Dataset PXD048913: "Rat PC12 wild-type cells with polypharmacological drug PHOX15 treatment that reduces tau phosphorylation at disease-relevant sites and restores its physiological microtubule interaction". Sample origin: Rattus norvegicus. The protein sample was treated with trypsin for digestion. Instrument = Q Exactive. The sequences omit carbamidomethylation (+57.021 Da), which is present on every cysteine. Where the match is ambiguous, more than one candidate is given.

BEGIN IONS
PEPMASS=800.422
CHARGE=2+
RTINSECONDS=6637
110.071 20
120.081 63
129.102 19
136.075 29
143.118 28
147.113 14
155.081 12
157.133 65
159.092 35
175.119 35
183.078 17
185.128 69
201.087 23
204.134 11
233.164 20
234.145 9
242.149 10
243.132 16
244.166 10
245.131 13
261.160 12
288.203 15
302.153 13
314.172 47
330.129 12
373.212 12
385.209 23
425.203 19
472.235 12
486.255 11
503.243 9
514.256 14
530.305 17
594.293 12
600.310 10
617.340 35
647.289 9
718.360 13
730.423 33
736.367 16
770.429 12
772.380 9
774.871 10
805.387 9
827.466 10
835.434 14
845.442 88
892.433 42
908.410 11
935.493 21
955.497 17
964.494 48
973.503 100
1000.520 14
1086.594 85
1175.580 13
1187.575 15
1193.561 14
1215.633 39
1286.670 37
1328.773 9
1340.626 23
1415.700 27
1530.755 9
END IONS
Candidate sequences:
- ALEAELQDLSNQLR | 99%
PTMs: none
Elemental formula: C67H114N20O25
Monoisotopic mass: 1598.8264 Da
Intensity explained: 55%
Cleavages seen: 11 of 13
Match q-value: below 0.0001
Fragment ions: 157.133 (a2) | 175.119 (y1) | 183.078 (internal EA-H2O) | 185.128 (b2) | 201.087 (internal EA) | 242.149 (internal LQ) | 243.132 (internal LE) | 288.203 (y2) | 314.172 (b3) | 330.129 (internal EAE) | 385.209 (b4) | 486.255 (a5) | 514.256 (b5) | 530.305 (y4) | 600.310 (y5-NH3) | 617.340 (y5) | 730.423 (y6) | 845.442 (y7) | 955.497 (y8-H2O) | 973.503 (y8) | 1086.594 (y9) | 1215.633 (y10) | 1286.670 (y11) | 1415.700 (y12)